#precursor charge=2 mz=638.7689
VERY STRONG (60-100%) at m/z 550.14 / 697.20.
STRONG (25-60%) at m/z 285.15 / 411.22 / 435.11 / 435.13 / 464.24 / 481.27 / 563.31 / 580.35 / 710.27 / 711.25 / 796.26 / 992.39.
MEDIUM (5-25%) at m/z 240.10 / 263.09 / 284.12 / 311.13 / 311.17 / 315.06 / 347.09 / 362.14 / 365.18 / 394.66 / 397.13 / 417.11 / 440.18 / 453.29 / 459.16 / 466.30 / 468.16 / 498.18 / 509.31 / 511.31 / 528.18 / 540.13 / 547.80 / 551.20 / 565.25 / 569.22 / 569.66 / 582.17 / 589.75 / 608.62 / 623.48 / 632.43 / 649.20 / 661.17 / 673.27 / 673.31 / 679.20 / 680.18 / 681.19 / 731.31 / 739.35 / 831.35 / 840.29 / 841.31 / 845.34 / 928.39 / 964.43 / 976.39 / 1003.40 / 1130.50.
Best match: VANPVVDM[+15.9949]DGDE, probability 99%
Chemical formula: C51H81N13O23S
Calculated mass: 1275.5289 Da
Matched intensity: 44%
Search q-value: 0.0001
From protein: Isocitrate dehydrogenase [NADP] (CCNA_02607, A0A0H3C9I5)
Protein positions: 6-17
Protein's organism: Caulobacter vibrioides
Order not shown by the fragments: V1-N3, P4-V5, D9-G10, D11-E12
Ion assignments: y(2) +DE = 263.09 | y(4) +DG = 435.13 | y(5) +M[+15.9949] = 582.17 | y(6) +D = 697.20 | y(7) +V = 796.26 | y(9) +PV = 992.39 | b(3) +VAN = 285.15 | b(5) +PV = 481.27 | b(6) +V = 580.35 | y(9)-CH4SO = 928.39 | b(4)-NH3 = 365.18 | b(5)-NH3 = 464.24 | b(6)-NH3 = 563.31 | int. NPV = 311.17 | int. VDM[+15.9949] = 362.14 | int. PVVD = 411.22 | int. DM[+15.9949]DG = 435.11

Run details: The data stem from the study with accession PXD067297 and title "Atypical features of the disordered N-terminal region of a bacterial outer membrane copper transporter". The biological source of the sample is Caulobacter vibrioides NA1000. The sample: strain: NA1000; medium: PYE. For digestion, trypsin was used. MS/MS acquired on timsTOF Pro.